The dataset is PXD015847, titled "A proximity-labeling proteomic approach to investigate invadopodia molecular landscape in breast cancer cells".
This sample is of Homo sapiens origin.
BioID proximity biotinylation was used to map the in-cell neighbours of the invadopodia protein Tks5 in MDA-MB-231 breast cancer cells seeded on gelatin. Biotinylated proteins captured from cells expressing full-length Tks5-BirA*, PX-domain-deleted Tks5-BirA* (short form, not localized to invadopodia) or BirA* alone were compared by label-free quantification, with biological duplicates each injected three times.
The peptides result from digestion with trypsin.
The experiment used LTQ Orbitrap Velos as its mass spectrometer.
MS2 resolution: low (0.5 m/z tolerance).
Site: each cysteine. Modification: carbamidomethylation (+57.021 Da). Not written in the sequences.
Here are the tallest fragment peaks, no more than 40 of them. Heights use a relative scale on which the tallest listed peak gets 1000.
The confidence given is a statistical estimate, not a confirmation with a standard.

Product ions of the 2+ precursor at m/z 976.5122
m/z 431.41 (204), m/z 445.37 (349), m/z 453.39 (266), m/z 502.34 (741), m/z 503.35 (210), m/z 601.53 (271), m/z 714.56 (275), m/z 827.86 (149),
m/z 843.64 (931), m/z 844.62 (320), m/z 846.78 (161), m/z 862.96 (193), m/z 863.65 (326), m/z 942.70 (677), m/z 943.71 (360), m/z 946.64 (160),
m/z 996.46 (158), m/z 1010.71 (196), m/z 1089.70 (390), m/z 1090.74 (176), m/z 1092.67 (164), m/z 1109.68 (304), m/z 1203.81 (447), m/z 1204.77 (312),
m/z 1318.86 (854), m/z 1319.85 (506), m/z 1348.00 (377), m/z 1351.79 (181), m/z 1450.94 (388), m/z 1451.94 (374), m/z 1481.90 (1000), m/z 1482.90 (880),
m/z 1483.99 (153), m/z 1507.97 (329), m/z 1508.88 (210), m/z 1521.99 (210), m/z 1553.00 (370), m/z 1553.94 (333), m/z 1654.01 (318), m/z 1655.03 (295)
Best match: unknown